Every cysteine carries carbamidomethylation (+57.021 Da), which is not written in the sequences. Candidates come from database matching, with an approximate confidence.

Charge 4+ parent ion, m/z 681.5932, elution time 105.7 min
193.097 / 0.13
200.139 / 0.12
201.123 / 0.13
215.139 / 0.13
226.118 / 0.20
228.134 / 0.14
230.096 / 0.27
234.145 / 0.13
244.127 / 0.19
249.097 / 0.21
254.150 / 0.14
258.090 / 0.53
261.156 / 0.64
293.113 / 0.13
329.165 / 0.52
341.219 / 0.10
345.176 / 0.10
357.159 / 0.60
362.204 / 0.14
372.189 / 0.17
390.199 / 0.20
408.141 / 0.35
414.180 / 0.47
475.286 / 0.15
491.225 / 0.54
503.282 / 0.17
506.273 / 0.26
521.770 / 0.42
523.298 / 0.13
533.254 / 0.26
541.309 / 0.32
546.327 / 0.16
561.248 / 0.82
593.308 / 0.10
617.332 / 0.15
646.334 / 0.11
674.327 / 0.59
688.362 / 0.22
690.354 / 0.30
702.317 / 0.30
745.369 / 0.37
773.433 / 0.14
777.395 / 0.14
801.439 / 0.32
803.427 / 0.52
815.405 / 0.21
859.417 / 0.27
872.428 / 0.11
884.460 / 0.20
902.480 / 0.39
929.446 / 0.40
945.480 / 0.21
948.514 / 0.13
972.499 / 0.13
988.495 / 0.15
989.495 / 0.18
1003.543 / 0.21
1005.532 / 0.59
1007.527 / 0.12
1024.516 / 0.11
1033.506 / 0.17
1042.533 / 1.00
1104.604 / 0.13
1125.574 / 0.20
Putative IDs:
* SRPLSPYTMYEDLKPPASPSPSFR: 0.90
Modified residues: none | Elemental formula: C123H187N31O37S | Calculated monoisotopic mass: 2722.3425 Da | Share of listed intensity explained: 29% | Bonds covered: 10 of 23 | From protein: NAD(P)-binding domain-containing protein (LOC100779056, I1LQ66) | Location: 503-526 | Protein's organism: Glycine max
Explained peaks:
mz,ion
408.141,internal-YED
506.273,y4
521.770,y10++
523.298,b5-H2O
541.309,b5
593.308,y5
690.354,y6
773.433,a7
777.395,y7
801.439,b7
884.460,b8-H2O
902.480,b8
929.446,b16-H2O++
945.480,y9
1024.516,y10-H2O
1033.506,b9
1042.533,y10

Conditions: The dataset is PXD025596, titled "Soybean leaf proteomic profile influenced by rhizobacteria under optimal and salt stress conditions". The analysed material came from Glycine max. Recorded for this sample: material: leaf; setting: growth chamber, vermiculite; time: 28 days after planting. Proteolysis was carried out with trypsin. Spectrometer: Q Exactive HF.